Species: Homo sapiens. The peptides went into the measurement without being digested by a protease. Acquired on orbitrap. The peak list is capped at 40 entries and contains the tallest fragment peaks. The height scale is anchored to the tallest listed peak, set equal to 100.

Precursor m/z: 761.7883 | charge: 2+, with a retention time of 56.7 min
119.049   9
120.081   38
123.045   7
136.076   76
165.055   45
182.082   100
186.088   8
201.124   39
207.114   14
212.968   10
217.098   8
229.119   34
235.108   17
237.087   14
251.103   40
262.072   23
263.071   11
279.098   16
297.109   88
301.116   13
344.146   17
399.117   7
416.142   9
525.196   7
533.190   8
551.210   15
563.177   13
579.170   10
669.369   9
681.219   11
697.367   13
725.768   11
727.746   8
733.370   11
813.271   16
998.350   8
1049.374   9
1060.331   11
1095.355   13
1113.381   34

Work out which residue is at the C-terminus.
Tyrosine, i.e. Y.

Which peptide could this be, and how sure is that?
1. FSSNDM[Oxidation]DGQDLDY 0.99

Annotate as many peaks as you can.
182.08: y1 +Y
297.11: y2 +D
235.11: b2 +FS
551.21: b5 +SND
813.27: b7 +M[Oxidation]D
998.35: b9 +GQ
1113.38: b10 +D
279.10: y2-H2O
217.10: b2-H2O
681.22: b6-NH3
207.11: a2
186.09: int GQ
201.12: int DL-CO
229.12: int DL
263.07: int DM[Oxidation]
301.12: int DGQ
344.15: int DLD
416.14: int DGQD
120.08: imm F
136.08: imm Y

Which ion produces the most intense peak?
The signal at m/z 182.082 corresponds to y1, namely the last residue (Y), charge 1+.